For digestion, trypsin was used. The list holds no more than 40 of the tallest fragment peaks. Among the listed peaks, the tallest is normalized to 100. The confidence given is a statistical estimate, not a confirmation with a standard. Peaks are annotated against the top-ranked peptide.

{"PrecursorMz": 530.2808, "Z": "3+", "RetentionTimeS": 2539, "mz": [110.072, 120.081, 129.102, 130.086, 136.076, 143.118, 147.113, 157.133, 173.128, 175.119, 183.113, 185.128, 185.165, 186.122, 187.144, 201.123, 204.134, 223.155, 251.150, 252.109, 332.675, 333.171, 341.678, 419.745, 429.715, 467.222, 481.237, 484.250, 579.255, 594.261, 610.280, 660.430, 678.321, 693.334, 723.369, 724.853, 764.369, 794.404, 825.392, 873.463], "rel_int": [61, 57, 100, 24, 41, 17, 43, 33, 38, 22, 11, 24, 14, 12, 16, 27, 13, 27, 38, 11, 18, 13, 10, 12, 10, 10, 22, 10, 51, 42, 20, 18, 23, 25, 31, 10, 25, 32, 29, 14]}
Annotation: 147.11 y1 | 204.13 y2 | 481.24 y4 | 610.28 y5 | 723.37 y6 | 794.40 y7 | 251.15 b2 | 467.22 b4 | 341.68 b6 2+ | 129.10 y1-H2O | 130.09 y1-NH3 | 186.12 y2-H2O | 332.68 b6-H2O 2+ | 223.16 a2 | 110.07 immonium H | 136.08 immonium Y
Shortlist: {"HLTDKSLALEYNGK": "99%"}
Mods: none; Chemical formula: C70H113N19O23; Intensity explained: 48%; Bond coverage: 9 of 13; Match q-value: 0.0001; Measured neutral mass: 1587.821 Da; Residues whose order the peaks leave open: H1-L2, T3-D4, K5-S6, Y11-N12